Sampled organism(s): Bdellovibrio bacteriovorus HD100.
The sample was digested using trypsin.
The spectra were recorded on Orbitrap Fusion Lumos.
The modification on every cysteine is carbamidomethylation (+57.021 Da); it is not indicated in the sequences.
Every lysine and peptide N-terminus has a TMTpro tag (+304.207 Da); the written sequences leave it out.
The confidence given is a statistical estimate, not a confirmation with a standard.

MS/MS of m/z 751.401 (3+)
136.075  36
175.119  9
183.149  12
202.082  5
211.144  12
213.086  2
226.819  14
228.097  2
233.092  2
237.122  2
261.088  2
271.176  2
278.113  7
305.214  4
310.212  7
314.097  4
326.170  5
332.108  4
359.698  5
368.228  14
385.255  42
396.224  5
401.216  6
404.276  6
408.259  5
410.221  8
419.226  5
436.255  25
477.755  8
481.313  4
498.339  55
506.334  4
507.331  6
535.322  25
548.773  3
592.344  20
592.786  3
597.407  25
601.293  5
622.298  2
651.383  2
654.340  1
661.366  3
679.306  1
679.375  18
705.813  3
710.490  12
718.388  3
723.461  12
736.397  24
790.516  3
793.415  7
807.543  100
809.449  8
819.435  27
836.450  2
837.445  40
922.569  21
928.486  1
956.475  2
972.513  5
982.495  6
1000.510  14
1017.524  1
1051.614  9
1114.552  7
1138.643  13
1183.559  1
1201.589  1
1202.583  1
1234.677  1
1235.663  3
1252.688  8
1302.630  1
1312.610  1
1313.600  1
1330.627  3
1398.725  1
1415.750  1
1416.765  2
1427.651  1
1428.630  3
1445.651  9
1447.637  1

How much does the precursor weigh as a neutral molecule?
Using (m/z − 1.00728) × 3, the mass is 2251.181 Da.

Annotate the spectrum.
y1 at 175.12 | y3 at 385.26 | y4 at 498.34 | y5 at 597.41 | y6 at 710.49 | y7 at 807.54 | y7^2 at 404.28 | y8 at 922.57 | y9 at 1051.61 | y10 at 1138.64 | y11 at 1252.69 | y12 at 1415.75 | b1 at 436.26 | b2 at 535.32 | b3 at 592.34 | b4 at 679.38 | b5 at 736.40 | b6 at 837.45 | b7 at 1000.51 | b8 at 1114.55 | b9 at 1201.59 | b10 at 1330.63 | b11 at 1445.65 | y2-NH3 at 271.18 | y3-NH3 at 368.23 | y4-NH3 at 481.31 | y7-NH3 at 790.52 | y11-H2O at 1234.68 | y11-NH3 at 1235.66 | y12-NH3 at 1398.73 | b4-H2O at 661.37 | b5-H2O at 718.39 | b6-H2O at 819.44 | b7-H2O at 982.50 | b10-H2O at 1312.61 | b10-NH3 at 1313.60 | b11-H2O at 1427.65 | b11-NH3 at 1428.63 | a1 at 408.26 | a2 at 507.33 | a4 at 651.38 | a6 at 809.45 | a7 at 972.51 | a10 at 1302.63 | int(PL-CO) at 183.15 | int(NS) at 202.08 | int(PL) at 211.14 | int(DP) at 213.09 | int(YN) at 278.11 | int(PLV) at 310.21 | int(SED-H2O) at 314.10 | int(DPL) at 326.17 | int(SED) at 332.11 | imm. Y at 136.08 | intact tag at 305.21 | b9 13C at 1202.58 | y12 13C at 1416.77

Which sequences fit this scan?
MVGSGTYNSEDPLVLPIR
Posterior probability: 99%
Runners-up: nothing close

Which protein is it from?
Stress response protein (yhbH, Q6MR69), residues 155 to 172.

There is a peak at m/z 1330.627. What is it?
What appears at m/z 1330.627 is b10, namely the first 10 residues (MVGSGTYNSE), charge 1+.

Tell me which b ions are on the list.
b1, b2, b3, b4, b5, b6, b7, b8, b9, b10 and b11.